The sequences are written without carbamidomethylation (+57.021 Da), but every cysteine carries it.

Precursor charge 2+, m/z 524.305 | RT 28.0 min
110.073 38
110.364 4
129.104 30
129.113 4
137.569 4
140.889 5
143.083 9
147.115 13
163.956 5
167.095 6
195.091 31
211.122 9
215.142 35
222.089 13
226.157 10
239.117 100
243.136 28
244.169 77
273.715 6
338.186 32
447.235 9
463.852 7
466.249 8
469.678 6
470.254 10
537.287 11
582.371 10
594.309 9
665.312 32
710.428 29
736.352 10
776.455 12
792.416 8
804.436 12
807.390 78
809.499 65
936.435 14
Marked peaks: 110.07 is immonium H, 129.10 is y1-H2O, 147.12 is y1, 211.12 is a2, 226.16 is y2-H2O, 239.12 is b2, 244.17 is y2, 338.19 is b3, 466.25 is b4, 537.29 is b5, 582.37 is y6, 594.31 is b6, 710.43 is y7, 809.50 is y8
Call: THVQAGPLPK
How sure: 99%
Matched intensity: 56%; Organism: Homo sapiens; Observed mass: 1046.595 Da

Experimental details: The sample was sourced from Homo sapiens. Digestion: trypsin. Fragmentation: HCD.